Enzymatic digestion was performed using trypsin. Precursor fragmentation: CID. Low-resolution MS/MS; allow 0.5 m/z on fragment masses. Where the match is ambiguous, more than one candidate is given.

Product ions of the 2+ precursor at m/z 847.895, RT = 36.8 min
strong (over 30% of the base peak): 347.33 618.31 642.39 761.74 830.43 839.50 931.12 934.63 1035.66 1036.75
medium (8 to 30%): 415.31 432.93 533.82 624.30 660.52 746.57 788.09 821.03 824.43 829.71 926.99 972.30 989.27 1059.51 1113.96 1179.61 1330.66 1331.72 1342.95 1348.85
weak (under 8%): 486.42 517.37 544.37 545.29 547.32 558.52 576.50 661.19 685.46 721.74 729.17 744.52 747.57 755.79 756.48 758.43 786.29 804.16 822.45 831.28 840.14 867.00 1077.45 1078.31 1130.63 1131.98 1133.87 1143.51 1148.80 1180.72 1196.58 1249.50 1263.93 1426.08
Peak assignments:
mz,ion
347.33,y3+
517.37,y5+
618.31,y6+
746.57,y7+
934.63,y9+
1035.66,y10+
1148.80,y11+
547.32,b5+
660.52,b6+
761.74,b7+
1077.45,b10+
1348.85,b13+
829.71,y8-H2O+
1130.63,y11-H2O+
415.31,b4-H2O+
642.39,b6-H2O+
744.52,b7-NH3+
830.43,b8-H2O+
1059.51,b10-H2O+
1330.66,b13-H2O+
1331.72,b13-NH3+
747.57,y7+ isotope
831.28,b8-H2O+ isotope
1036.75,y10+ isotope
Assignment: DTDTNITSTQTAVDGR (high, 99%)
Share of listed intensity explained: 64% | Backbone bonds with an ion: 7 of 15 | Observed mass: 1693.775 Da | Termini: one end was not made by the enzyme | Order not shown by the fragments: D1-N5, S8-T9, A12-V13, D14-R16